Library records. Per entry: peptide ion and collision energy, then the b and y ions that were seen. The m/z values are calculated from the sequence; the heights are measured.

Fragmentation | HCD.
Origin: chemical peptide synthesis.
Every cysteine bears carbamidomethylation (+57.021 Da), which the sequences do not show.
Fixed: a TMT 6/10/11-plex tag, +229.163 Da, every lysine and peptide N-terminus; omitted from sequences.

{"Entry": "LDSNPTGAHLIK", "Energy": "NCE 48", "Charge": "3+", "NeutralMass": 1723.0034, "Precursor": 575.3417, "data": [[343.254, 20, "b1"], [370.255, 3, "y4 2+"], [376.276, 82, "y1"], [458.281, 61, "b2"], [489.360, 79, "y2"], [545.313, 35, "b3"], [561.791, 1, "b9 2+"], [602.444, 39, "y3"], [659.356, 100, "b4"], [739.503, 5, "y4"], [756.409, 4, "b5"], [857.457, 6, "b6"], [867.561, 2, "y6"], [914.478, 16, "b7"], [985.515, 9, "b8"]]}

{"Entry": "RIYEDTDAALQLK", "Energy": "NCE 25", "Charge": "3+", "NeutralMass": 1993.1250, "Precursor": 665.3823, "data": [[309.213, 11, "y3 2+"], [365.755, 13, "y4 2+"], [376.276, 57, "y1"], [396.234, 4, "b4 2+"], [401.273, 2, "y5 2+"], [436.792, 1, "y6 2+"], [453.748, 47, "b5 2+"], [489.360, 70, "y2"], [504.272, 3, "b6 2+"], [561.785, 73, "b7 2+"], [597.304, 30, "b8 2+"], [617.418, 70, "y3"], [632.822, 93, "b9 2+"], [689.364, 100, "b10 2+"], [730.502, 28, "y4"], [753.393, 98, "b11 2+"], [791.461, 1, "b4"], [801.540, 10, "y5"], [809.936, 42, "b12 2+"], [872.577, 25, "y6"], [906.488, 2, "b5"], [987.604, 2, "y7"], [1007.536, 2, "b6"], [1088.651, 17, "y8"], [1122.563, 6, "b7"], [1193.600, 7, "b8"], [1203.678, 2, "y9"], [1264.637, 22, "b9"], [1377.721, 12, "b10"]]}

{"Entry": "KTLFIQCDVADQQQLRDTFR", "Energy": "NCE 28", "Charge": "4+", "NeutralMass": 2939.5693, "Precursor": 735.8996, "data": [[175.119, 21, "y1"], [294.218, 6, "b1 2+"], [344.742, 7, "b2 2+"], [401.284, 30, "b3 2+"], [423.235, 33, "y3"], [474.818, 32, "b4 2+"], [531.360, 36, "b5 2+"], [595.389, 34, "b6 2+"], [596.315, 100, "y9 2+"], [653.829, 4, "y10 2+"], [675.404, 9, "b7 2+"], [689.347, 8, "y11 2+"], [732.918, 61, "b8 2+"], [738.881, 38, "y12 2+"], [782.452, 16, "b9 2+"], [796.395, 10, "y13 2+"], [817.971, 14, "b10 2+"], [840.121, 32, "b17 3+"], [873.804, 5, "b18 3+"], [875.484, 61, "b11 2+"], [922.826, 8, "b19 3+"], [940.439, 17, "y15 2+"], [996.981, 11, "y16 2+"], [1061.712, 4, "b5"], [1070.516, 13, "y17 2+"], [1177.582, 4, "y19 2+"]]}

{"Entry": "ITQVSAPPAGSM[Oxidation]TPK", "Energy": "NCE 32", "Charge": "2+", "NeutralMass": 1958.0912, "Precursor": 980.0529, "data": [[343.254, 37, "b1"], [376.276, 9, "y1"], [444.302, 17, "b2"], [473.328, 78, "y2"], [517.281, 1, "y8 2+"], [565.807, 20, "y9 2+"], [572.361, 43, "b3"], [574.376, 14, "y3"], [671.429, 52, "b4"], [721.412, 3, "y4"], [758.461, 55, "b5"], [808.444, 3, "y5"], [829.498, 100, "b6"], [865.465, 7, "y6"], [926.551, 14, "b7"], [936.502, 2, "y7"], [1023.604, 2, "b8"], [1033.555, 9, "y8"], [1094.641, 5, "b9"], [1130.608, 57, "y9"], [1151.662, 2, "b10"], [1201.645, 8, "y10"], [1238.694, 3, "b11"], [1288.677, 12, "y11"], [1385.730, 2, "b12"], [1387.745, 4, "y12"], [1486.777, 4, "b13"], [1515.804, 1, "y13"], [1616.852, 6, "y14"]]}

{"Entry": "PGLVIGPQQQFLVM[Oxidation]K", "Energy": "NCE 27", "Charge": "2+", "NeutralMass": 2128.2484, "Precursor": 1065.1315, "data": [[376.276, 27, "y1"], [384.244, 7, "b2"], [497.328, 46, "b3"], [523.311, 29, "y2"], [596.397, 87, "b4"], [622.380, 17, "y3"], [682.384, 2, "y9 2+"], [709.481, 100, "b5"], [710.895, 2, "y10 2+"], [735.464, 8, "y4"], [766.502, 40, "b6"], [816.971, 2, "y12 2+"], [882.532, 5, "y5"], [991.614, 6, "b8"], [1010.591, 5, "y6"], [1119.672, 4, "b9"], [1138.649, 3, "y7"], [1247.731, 5, "b10"], [1363.760, 9, "y9"], [1394.799, 3, "b11"], [1420.782, 23, "y10"], [1507.883, 5, "b12"], [1533.866, 9, "y11"], [1606.952, 4, "b13"], [1632.934, 3, "y12"], [1753.987, 1, "b14"]]}

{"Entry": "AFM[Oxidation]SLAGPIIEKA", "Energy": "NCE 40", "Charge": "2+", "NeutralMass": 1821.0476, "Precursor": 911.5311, "data": [[301.207, 100, "b1"], [447.313, 72, "y2"], [448.276, 65, "b2"], [576.355, 48, "y3"], [595.311, 12, "b3"], [682.343, 17, "b4"], [689.440, 43, "y4"], [795.427, 12, "b5"], [866.464, 7, "b6"], [899.576, 33, "y6"], [923.486, 10, "b7"], [956.598, 48, "y7"], [1027.635, 26, "y8"], [1140.719, 12, "y9"], [1227.751, 11, "y10"]]}

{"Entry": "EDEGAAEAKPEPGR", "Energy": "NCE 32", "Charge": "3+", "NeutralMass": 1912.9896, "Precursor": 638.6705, "data": [[175.119, 12, "y1"], [329.193, 62, "y3"], [359.213, 4, "b1"], [456.777, 3, "y6 2+"], [474.240, 20, "b2"], [492.295, 31, "y7 2+"], [555.289, 23, "y5"], [556.817, 3, "y8 2+"], [592.335, 5, "y9 2+"], [603.282, 9, "b3"], [627.854, 3, "y10 2+"], [656.365, 16, "y11 2+"], [660.304, 3, "b4"], [680.361, 69, "b9 2+"], [720.886, 29, "y12 2+"], [728.888, 3, "b10 2+"], [731.341, 7, "b5"], [778.399, 10, "y13 2+"], [793.409, 100, "b11 2+"], [802.378, 6, "b6"], [870.446, 19, "b13 2+"], [931.421, 17, "b7"], [983.584, 2, "y7"], [1002.458, 3, "b8"]]}

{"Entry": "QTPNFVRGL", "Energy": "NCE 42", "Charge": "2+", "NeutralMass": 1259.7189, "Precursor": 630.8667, "data": [[132.102, 5, "y1"], [189.123, 9, "y2"], [345.224, 18, "y3"], [358.229, 100, "b1"], [401.732, 2, "y7 2+"], [444.293, 11, "y4"], [459.276, 91, "b2"], [536.809, 14, "b7 2+"], [565.319, 4, "b8 2+"], [591.361, 9, "y5"], [670.372, 98, "b4"], [705.404, 6, "y6"], [802.457, 50, "y7"], [817.441, 41, "b5"], [903.505, 19, "y8"], [916.509, 10, "b6"]]}